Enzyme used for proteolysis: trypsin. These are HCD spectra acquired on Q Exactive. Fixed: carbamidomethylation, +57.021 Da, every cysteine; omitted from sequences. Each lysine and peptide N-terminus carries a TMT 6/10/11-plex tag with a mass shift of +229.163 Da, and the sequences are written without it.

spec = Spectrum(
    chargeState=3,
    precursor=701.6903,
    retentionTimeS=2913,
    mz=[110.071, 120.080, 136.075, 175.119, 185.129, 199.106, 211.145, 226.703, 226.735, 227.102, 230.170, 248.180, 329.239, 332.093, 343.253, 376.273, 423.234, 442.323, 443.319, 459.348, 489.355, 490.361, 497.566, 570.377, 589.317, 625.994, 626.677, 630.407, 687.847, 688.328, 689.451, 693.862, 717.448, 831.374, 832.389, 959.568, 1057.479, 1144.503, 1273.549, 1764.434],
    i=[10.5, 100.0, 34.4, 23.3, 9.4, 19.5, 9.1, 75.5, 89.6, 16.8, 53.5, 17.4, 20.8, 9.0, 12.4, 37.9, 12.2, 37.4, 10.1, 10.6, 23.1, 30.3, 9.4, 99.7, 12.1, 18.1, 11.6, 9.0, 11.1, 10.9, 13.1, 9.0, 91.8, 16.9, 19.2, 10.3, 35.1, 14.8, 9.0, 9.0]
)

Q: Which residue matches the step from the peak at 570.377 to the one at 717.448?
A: Difference 147.071, in line with phenylalanine (F) (residue mass 147.068).

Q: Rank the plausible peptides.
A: VIQFLESPEYNMFTR, probable

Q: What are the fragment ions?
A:
  120.080 immonium F
  136.075 immonium Y
  175.119 y1
  199.106 int. PE-CO
  227.102 int. PE
  230.170 cleaved tag
  329.239 b1
  423.234 y3
  442.323 b2
  570.377 b3
  689.451 a4
  717.448 b4
  831.374 y6
  959.568 b6
  1057.479 y8
  1144.503 y9
  1273.549 y10

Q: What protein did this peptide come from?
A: ATPase GET3B (GET3B, A1L4Y1), residues 219 to 233.

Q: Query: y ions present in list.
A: y1, y3, y6, y8, y9 and y10.

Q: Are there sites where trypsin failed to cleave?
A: No.